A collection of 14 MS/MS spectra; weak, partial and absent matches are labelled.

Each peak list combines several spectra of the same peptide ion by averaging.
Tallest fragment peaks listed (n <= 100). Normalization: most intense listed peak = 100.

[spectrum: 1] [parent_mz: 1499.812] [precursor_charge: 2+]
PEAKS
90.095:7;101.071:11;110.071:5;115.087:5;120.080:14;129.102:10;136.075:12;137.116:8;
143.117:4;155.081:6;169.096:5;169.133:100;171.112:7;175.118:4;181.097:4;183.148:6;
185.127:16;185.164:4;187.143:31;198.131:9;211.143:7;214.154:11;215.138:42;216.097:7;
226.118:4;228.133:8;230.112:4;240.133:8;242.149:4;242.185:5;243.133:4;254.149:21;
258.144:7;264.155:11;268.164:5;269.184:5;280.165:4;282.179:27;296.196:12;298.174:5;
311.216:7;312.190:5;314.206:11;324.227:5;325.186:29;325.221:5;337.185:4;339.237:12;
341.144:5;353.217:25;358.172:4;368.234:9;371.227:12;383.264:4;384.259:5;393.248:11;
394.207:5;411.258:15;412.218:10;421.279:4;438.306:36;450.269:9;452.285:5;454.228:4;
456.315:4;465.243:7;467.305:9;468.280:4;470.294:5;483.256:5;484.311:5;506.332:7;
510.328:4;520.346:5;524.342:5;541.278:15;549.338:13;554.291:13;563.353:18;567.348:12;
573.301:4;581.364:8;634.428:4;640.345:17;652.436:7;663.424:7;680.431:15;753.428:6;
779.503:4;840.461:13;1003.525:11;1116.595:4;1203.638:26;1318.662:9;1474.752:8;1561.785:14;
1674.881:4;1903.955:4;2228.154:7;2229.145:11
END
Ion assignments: 215.138: b2, 187.143: a2, 680.431: b7, 411.258: b4, 296.196: b3-H2O, 136.075: imm(Y), 393.248: b4-H2O, 314.206: b3, 652.436: a7, 383.264: a4, 510.328: b5, 779.503: b8, 175.118: y1
Suggested sequence: TLVPVLGVPVQ(+0.98)SAALSGVDSLYSIVQ(+0.98)MPR 0.70; or ATAAEFGIELTAIGELVPARGGRAMVEIR 0.10

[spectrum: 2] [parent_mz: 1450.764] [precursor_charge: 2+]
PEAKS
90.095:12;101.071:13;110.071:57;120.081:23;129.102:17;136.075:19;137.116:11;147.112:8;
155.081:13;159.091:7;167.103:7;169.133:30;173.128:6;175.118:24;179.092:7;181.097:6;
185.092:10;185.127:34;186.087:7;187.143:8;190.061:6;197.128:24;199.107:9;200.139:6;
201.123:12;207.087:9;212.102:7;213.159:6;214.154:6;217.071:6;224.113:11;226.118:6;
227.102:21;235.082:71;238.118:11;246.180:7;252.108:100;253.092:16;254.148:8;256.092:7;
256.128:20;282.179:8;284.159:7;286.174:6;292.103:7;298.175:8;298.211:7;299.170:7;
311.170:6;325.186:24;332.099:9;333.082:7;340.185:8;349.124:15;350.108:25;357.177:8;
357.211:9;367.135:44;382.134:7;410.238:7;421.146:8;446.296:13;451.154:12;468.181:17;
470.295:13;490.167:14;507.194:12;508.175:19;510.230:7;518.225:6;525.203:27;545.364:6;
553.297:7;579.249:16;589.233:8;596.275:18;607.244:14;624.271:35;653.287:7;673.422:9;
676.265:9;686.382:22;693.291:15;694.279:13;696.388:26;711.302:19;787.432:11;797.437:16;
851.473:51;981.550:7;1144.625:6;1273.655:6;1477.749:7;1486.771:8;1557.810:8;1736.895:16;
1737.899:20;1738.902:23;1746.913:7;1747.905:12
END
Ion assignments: 129.102: y1-H2O, 101.071: imm(Q), 446.296: y4, 185.092: b2-H2O, 673.422: y7, 298.175: b3-H2O, 147.112: y1, 246.180: y2, 545.364: y5
Suggested sequence: TTITSGGTPVQIDNT(+56.03)AGSATANLGAVSLVK 0.60

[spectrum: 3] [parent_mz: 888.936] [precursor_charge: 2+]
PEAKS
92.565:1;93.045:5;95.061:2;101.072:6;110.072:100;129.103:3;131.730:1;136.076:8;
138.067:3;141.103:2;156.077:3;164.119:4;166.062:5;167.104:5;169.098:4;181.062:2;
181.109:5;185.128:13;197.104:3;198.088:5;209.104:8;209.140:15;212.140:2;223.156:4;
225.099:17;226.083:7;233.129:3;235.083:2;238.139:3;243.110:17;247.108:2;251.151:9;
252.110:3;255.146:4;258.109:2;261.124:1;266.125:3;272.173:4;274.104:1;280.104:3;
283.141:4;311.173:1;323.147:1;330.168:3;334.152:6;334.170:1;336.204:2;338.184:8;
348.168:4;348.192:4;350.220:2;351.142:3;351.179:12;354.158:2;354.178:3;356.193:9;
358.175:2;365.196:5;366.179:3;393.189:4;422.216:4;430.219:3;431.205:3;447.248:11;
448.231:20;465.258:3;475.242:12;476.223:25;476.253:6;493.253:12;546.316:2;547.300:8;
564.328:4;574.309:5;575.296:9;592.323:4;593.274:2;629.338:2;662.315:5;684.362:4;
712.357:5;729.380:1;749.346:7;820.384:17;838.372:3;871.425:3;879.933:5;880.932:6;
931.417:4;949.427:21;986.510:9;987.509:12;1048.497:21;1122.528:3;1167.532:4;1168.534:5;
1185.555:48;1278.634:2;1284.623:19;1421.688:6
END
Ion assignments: 110.072: imm(H), 1185.555: y10, 476.223: b4-NH3, 1048.497: y9, 949.427: y8, 1284.623: y11, 243.110: b2, 820.384: y7, 225.099: b2-H2O, 185.128: y1, 475.242: b4-H2O, 493.253: b4, 356.193: b3, 251.151: int(LH), 575.296: b5-NH3, 136.076: imm(Y), 338.184: b3-H2O, 749.346: y6, 226.083: b2-NH3, 101.072: a1, 476.253: y3, 1421.688: y12, 574.309: b5-H2O, 662.315: y5, 879.933: precursor-H2O++, 365.196: int(NLH), 712.357: b6-NH3, 1168.534: y10-NH3, 564.328: a5, 223.156: int(LH-CO), 592.323: b5, 348.192: y2, 931.417: y8-H2O, 348.168: int(HVE-H2O), 366.179: int(HVE), 465.258: a4, 336.204: int(VHV), 350.220: int(LHV), 258.109: int(EQ), 729.380: b6, 274.104: int(SGE)
Suggested sequence: QNLHVHVEASGEQYR(+10.01) 0.99
Modified residues: a heavy SILAC label on R15 | Protein match: ATP-dependent 6-phosphofructokinase isozyme 2 (pfkB, P06999)

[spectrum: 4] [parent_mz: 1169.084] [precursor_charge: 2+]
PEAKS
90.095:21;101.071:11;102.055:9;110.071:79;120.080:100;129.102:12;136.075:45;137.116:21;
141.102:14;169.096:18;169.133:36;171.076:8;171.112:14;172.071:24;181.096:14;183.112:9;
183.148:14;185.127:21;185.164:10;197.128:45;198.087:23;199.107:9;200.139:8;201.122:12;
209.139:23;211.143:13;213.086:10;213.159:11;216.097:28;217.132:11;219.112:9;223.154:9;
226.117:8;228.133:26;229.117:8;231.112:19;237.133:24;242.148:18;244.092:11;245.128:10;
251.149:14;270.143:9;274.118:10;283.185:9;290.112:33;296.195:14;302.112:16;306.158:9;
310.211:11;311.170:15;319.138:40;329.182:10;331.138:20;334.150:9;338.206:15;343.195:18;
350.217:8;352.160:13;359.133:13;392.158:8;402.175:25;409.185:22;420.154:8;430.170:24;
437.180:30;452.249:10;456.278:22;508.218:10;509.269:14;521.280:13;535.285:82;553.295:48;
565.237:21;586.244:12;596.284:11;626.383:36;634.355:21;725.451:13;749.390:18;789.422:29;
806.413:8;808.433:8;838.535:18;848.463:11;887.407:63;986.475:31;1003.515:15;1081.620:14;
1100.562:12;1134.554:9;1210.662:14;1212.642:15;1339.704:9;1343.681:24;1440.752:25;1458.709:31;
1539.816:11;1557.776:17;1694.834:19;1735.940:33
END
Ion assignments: 120.080: imm(F), 887.407: b9-H2O, 136.075: imm(Y), 319.138: b3, 216.097: y2-NH3, 172.071: b2, 430.170: b5-NH3, 302.112: b3-NH3, 102.055: imm(E), 806.413: b8
Suggested sequence: NGFAGYPVVTEEN(+0.98)ELVGIITGR(+0.98) 0.60

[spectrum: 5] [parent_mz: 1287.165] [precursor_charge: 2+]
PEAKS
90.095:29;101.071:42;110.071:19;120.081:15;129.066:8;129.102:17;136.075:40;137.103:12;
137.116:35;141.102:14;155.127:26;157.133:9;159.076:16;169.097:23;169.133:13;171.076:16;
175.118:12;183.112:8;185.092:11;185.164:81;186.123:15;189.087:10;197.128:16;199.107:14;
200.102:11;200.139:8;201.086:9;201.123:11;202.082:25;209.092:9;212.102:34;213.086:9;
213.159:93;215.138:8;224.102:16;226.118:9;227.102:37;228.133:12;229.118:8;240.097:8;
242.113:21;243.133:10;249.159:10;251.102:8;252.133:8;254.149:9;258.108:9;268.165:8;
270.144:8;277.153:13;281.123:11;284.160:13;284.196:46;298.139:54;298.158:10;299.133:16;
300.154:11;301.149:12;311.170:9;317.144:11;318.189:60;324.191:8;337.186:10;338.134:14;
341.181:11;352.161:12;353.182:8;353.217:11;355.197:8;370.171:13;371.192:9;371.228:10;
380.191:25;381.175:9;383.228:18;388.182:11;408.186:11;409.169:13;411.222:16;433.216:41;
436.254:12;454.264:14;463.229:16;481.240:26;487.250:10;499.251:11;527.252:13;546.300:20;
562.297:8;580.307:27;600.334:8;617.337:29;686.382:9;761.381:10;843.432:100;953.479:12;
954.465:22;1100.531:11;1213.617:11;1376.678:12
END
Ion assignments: 843.432: y7, 213.159: b2, 185.164: a2, 318.189: y2, 298.139: int(PEA), 284.196: b3, 101.071: imm(Q), 433.216: y3, 136.075: imm(Y), 137.116: y1-H2O, 617.337: y5, 155.127: y1, 954.465: y8-NH3, 546.300: y4, 299.133: int(STQ-H2O), 411.222: int(PEAI), 454.264: b5-H2O, 1376.678: y11, 953.479: y8-H2O, 301.149: int(AQT), 317.144: int(STQ), 1100.531: y9, 1213.617: y10, 499.251: int(PAQTT), 353.217: b4-H2O, 300.154: int(AID), 388.182: int(ASTQ), 371.228: b4, 371.192: int(LEQ), 600.334: b6, 353.182: int(LEQ-H2O)
Suggested sequence: VIASTQPAQTTVYLEQPEAIDYK(+8.01) 0.99
Modified residues: a heavy SILAC label on K23 | Protein match: Cytosine deaminase (codA, P25524)

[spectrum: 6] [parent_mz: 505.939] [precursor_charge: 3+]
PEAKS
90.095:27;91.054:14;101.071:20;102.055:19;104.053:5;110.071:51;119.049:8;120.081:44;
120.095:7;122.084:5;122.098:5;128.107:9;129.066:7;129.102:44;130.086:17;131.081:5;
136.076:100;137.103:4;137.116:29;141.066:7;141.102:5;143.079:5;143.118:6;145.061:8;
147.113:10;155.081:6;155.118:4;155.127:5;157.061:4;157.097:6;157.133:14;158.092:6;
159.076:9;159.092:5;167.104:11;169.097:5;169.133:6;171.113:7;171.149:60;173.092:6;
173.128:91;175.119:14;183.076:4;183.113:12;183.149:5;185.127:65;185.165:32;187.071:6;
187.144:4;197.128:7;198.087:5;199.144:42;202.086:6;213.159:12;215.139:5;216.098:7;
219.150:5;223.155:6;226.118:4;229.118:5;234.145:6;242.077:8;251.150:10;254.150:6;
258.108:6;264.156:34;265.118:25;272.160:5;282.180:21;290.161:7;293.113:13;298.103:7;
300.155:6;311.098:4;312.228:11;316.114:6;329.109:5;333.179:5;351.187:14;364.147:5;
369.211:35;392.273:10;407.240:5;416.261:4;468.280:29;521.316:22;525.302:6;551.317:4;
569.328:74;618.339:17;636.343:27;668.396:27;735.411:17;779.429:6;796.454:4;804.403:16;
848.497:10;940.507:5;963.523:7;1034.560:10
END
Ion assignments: 171.149: a2, 199.144: b2, 175.119: y1, 312.228: b3, 158.092: y1-NH3
Suggested sequence: VVLASN(+0.98)GSQ(+0.98)VTVSPR 0.55

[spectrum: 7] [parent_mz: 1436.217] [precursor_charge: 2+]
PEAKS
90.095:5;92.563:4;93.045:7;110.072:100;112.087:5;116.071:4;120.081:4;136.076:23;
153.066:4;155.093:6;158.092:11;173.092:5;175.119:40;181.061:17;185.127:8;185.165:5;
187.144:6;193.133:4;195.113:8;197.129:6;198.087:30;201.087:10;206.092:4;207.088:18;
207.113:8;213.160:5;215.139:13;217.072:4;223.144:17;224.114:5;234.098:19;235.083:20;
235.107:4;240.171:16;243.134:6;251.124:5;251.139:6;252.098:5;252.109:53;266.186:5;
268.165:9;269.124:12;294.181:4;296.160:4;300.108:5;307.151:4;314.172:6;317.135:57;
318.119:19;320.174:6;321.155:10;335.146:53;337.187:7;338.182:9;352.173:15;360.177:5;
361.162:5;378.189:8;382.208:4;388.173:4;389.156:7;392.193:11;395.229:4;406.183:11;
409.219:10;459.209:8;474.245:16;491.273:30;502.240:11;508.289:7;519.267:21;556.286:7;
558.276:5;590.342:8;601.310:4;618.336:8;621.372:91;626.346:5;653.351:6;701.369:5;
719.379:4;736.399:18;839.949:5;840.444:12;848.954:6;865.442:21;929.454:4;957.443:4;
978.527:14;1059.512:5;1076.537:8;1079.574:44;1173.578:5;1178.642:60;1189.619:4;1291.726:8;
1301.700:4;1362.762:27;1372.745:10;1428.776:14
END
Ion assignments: 110.072: imm(H), 621.372: y5, 1178.642: y10, 252.109: int(HN), 1079.574: y9, 175.119: y1, 1362.762: y12, 136.076: imm(Y), 865.442: y7, 736.399: y6, 978.527: y8, 215.139: int(TI), 392.193: y3-NH3, 158.092: y1-NH3, 321.155: y2-NH3, 409.219: y3, 338.182: y2, 207.113: int(AY-CO), 1291.726: y11, 185.127: int(AL), 459.209: int(TIED), 508.289: y4, 320.174: y2-H2O, 243.134: int(IE), 187.144: int(TI-CO), 197.129: int(TI-H2O), 213.160: int(LV), 224.114: int(HN-CO), 112.087: imm(R-NH3), 1059.512: b19-H2O++, 185.165: int(LV-CO), 1173.578: b21-H2O++, 235.107: int(AY), 120.081: imm(F), 719.379: y6-NH3
Suggested sequence: APECIEFANK(+8.01)HNM(+15.99)ALVTIEDLVAYR 0.98
Modified residues: a heavy SILAC label on K10 and oxidation on M13 | Protein match: 3,4-dihydroxy-2-butanone 4-phosphate synthase (ribB, P0A7J0)

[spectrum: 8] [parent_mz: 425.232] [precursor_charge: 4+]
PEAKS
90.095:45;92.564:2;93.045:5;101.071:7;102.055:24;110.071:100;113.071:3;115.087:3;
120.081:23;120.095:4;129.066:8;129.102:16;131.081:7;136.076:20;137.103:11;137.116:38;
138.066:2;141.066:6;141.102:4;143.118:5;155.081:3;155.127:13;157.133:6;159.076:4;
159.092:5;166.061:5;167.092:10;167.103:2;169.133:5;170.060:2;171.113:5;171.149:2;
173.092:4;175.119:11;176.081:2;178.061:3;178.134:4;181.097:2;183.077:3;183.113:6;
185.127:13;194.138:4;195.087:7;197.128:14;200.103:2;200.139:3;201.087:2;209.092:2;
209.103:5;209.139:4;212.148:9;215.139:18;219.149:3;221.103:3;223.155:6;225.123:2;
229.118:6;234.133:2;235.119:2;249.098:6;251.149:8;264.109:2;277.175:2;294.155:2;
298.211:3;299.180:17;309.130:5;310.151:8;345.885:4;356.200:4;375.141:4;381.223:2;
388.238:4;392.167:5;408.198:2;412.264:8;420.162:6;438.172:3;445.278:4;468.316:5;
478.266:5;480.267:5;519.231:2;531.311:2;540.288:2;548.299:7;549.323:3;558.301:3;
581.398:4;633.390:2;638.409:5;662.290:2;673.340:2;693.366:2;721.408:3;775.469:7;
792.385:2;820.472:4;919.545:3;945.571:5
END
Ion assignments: 110.071: imm(H), 137.116: y1-H2O, 102.055: imm(E), 299.180: y3, 155.127: y1, 212.148: y2, 412.264: y4, 310.151: int(TAH), 229.118: b2, 309.130: int(NGH), 820.472: y8, 194.138: y2-H2O, 721.408: y7, 549.323: y5, 438.172: int(ENGH), 919.545: y9, 408.198: int(NGHV), 531.311: y5-H2O, 294.155: int(GHV)
Suggested sequence: VELENGHVVTAHISGK(+8.01) 0.99
Modified residues: a heavy SILAC label on K16 | Protein match: Translation initiation factor IF-1 (infA, P69222)

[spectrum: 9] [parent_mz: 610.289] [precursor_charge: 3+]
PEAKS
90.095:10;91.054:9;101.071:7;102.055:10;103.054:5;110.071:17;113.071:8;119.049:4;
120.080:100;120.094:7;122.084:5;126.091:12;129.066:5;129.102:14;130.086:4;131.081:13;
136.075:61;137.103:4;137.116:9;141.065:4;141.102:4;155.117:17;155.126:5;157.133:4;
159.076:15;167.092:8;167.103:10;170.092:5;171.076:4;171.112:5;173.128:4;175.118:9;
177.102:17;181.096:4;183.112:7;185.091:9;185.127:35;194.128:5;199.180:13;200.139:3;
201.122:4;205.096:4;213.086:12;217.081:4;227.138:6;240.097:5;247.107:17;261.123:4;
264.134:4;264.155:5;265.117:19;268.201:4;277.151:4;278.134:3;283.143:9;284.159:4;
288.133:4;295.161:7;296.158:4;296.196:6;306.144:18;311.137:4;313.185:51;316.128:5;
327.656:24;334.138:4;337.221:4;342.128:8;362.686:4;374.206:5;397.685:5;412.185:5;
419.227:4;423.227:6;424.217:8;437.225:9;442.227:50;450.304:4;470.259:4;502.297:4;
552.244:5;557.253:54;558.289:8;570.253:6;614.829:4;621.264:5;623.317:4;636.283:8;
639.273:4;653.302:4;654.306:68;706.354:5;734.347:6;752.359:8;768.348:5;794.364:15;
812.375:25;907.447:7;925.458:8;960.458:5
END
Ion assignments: 120.080: imm(F), 136.075: imm(Y), 306.144: b3, 159.076: b2, 131.081: a2, 102.055: imm(E), 101.071: imm(Q), 141.065: b2-H2O, 288.133: b3-H2O, 639.273: b5-H2O
Suggested sequence: TGFYM(+57.02)SLIGTPDEQR(+57.02) 0.45; or TGFYMSLIGTPDE(+57.02)QR(+57.02) 0.05; or TGFYMSLIGTPD(+57.02)EQR(+57.02) 0.05

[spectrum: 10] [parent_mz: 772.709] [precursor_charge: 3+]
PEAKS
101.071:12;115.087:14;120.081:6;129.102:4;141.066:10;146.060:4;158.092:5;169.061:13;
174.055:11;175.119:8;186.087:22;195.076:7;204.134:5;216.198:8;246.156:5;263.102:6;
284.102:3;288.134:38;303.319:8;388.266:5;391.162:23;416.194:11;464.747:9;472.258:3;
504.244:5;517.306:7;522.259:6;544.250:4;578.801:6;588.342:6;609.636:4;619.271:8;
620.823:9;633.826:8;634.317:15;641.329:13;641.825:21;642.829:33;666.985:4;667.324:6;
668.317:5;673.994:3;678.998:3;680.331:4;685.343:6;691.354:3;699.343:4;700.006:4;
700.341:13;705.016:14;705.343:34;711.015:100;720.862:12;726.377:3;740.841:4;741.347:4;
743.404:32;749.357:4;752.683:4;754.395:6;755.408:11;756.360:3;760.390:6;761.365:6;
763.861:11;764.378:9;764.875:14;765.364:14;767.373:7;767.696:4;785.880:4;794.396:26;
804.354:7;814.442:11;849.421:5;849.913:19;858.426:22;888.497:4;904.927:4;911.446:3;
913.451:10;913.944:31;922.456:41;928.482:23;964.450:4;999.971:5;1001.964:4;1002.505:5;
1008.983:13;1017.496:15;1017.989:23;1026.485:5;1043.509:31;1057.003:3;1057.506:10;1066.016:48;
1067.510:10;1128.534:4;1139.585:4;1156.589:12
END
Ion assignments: 711.015: y18+++, 1066.016: y18++, 922.456: y16++, 913.944: y16-NH3++, 794.396: y14++, 1017.989: y17++ iso1, 186.087: b2, 858.426: y15++, 849.913: y15-NH3++, 1017.496: y17++, 169.061: b2-NH3, 1008.983: y17-NH3++, 101.071: imm(Q), 720.862: y13++, 416.194: int(PW(+3.99)Q), 913.451: y16-H2O++, 1057.506: y18-NH3++, 620.823: y11++, 120.081: imm(F), 685.343: y12++, 588.342: y5, 760.390: y7, 204.134: y2, 158.092: a2, 849.421: y15-H2O++, 544.250: int(PW(+3.99)QQ), 1139.585: y10, 888.497: y8, 129.102: y1-H2O, 785.880: y14-NH3++, 1057.003: b18++
Suggested sequence: ANPW(+3.99)QQFAETHNKGDRVEGK 0.99
Modified residues: oxidation to kynurenine on W4 | Protein match: Small ribosomal subunit protein bS1 (rpsA, P0AG67)

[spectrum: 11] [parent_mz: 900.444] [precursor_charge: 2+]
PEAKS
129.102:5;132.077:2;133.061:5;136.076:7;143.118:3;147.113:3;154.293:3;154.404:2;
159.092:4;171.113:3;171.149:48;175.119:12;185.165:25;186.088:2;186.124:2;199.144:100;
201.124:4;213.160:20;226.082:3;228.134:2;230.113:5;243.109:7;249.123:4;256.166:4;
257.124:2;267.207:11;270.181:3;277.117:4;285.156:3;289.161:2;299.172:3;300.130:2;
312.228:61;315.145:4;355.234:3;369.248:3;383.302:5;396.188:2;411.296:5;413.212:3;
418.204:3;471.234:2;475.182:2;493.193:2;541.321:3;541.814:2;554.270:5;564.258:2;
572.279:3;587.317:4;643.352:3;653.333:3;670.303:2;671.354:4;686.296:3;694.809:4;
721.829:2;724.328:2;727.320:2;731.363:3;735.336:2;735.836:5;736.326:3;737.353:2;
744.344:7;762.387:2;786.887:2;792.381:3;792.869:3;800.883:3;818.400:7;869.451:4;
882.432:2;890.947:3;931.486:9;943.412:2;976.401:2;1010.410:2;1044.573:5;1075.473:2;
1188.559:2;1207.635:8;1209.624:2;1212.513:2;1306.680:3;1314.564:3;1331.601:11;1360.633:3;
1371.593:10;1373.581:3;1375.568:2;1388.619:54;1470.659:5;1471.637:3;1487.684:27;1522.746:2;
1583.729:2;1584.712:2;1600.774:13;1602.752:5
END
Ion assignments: 175.119: y1, 136.076: imm(Y), 818.400: y14-NH3++, 249.123: a2, 277.117: b2, 418.204: y4, 475.182: b4-H2O, 289.161: y3, 493.193: b4, 762.387: y13++
Suggested sequence: FESEVYILSK(+71.04)DEGGR 0.90
Modified residues: propionamide on K10

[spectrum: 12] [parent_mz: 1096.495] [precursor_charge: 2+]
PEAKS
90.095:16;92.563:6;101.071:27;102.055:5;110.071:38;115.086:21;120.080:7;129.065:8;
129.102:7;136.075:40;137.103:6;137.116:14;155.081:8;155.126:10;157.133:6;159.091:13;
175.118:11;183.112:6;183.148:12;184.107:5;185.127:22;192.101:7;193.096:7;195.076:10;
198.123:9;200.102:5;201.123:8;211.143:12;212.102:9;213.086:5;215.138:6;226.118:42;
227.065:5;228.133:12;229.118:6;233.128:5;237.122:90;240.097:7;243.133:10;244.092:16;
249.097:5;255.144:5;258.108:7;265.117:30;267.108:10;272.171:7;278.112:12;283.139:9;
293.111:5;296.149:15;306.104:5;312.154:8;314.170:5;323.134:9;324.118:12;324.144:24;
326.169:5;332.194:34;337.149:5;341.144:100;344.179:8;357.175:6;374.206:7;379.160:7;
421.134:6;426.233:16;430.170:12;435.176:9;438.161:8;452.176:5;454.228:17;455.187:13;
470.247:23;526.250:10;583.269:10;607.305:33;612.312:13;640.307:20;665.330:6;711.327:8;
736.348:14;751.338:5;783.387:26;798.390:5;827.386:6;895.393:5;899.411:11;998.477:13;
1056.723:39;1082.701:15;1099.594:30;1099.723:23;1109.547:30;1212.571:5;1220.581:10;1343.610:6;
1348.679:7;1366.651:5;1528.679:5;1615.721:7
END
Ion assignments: 237.122: a2, 136.075: imm(Y), 110.071: imm(H), 265.117: b2, 101.071: imm(Q), 159.091: imm(W), 583.269: y4-NH3, 711.327: y5-H2O, 379.160: b3, 1212.571: y9-H2O, 102.055: imm(E)
Suggested sequence: TYNPQ(+0.98)DIEQPLYEHWEK(+0.98) 0.40; or TYNPQDIEQ(+0.98)PLYEHWEK(+0.98) 0.10; or TYN(+0.98)PQDIEQPLYEHWEK(+0.98) 0.10

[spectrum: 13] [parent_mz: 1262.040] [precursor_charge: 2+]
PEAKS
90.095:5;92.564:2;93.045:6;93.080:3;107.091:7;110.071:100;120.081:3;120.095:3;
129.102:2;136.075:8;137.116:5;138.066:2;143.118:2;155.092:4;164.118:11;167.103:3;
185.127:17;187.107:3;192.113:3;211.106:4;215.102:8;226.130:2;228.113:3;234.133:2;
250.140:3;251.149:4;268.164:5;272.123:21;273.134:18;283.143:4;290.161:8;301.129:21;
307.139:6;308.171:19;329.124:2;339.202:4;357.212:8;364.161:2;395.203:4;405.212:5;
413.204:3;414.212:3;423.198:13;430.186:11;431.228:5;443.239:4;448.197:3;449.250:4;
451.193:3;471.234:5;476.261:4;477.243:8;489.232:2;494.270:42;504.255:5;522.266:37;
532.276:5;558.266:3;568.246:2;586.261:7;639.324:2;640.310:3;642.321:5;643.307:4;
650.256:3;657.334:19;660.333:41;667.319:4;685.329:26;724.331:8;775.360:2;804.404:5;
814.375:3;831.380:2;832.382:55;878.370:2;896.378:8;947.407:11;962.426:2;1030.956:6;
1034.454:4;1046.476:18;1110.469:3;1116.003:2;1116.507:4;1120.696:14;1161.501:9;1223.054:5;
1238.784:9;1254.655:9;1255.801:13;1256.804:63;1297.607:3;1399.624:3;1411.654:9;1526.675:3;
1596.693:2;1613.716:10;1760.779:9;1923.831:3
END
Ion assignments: 110.071: imm(H), 494.270: a5, 522.266: b5, 685.329: b6, 272.123: b3, 308.171: int(GLH), 657.334: a6, 423.198: int(DGLH), 215.102: b2, 136.075: imm(Y), 504.255: b5-H2O, 471.234: int(GLHY), 667.319: b6-H2O, 1034.454: b9, 120.081: imm(F), 448.197: int(HYF), 187.107: a2, 414.212: int(LHY)
Suggested sequence: VDGLHYFSDNK(+15.99)DVDGDQTYM(+15.99)R(+15.99) 0.90
Modified residues: oxidation on K11, oxidation on M20 and oxidation on R21 | Protein match: Outer membrane porin C (ompC, P06996)

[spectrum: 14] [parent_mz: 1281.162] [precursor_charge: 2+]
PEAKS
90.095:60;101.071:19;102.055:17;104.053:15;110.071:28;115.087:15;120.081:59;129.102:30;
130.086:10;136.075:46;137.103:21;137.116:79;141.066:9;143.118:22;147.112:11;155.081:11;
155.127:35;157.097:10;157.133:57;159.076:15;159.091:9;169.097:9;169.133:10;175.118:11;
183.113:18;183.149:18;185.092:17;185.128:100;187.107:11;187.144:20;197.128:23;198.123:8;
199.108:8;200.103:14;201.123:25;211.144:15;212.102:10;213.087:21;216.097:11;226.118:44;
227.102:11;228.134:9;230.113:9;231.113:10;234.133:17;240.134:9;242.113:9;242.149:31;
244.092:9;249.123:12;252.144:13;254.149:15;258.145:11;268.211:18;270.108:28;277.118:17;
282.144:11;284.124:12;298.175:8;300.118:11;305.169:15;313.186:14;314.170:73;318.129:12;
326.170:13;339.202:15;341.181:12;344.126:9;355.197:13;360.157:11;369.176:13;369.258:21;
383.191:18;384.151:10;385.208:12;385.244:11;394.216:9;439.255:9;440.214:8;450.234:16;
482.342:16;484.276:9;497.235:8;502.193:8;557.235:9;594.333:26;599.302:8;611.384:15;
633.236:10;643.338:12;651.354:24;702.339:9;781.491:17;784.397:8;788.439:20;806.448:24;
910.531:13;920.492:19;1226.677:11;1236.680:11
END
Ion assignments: 185.128: b2, 137.116: y1-H2O, 314.170: b3, 157.133: a2, 155.127: y1, 806.448: b8, 369.258: y3, 788.439: b8-H2O, 920.492: b9, 268.211: y2, 102.055: imm(E), 781.491: y7, 482.342: y4, 104.053: imm(M), 611.384: y5, 910.531: y8, 360.157: int(MVE), 633.236: int(PDMSAM), 344.126: int(PDM), 702.339: b14-H2O++, 394.216: int(ADK(+8.01)A), 484.276: b5, 599.302: b6, 502.193: int(PDMSA)
Suggested sequence: ALEVADK(+8.01)ANPDMSAMVEGIELTLK(+8.01) 0.99
Modified residues: a heavy SILAC label on K7 and a heavy SILAC label on K24 | Protein match: Protein GrpE (grpE, P09372)

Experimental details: Derived from Escherichia coli. Fragmentation was carried out by HCD.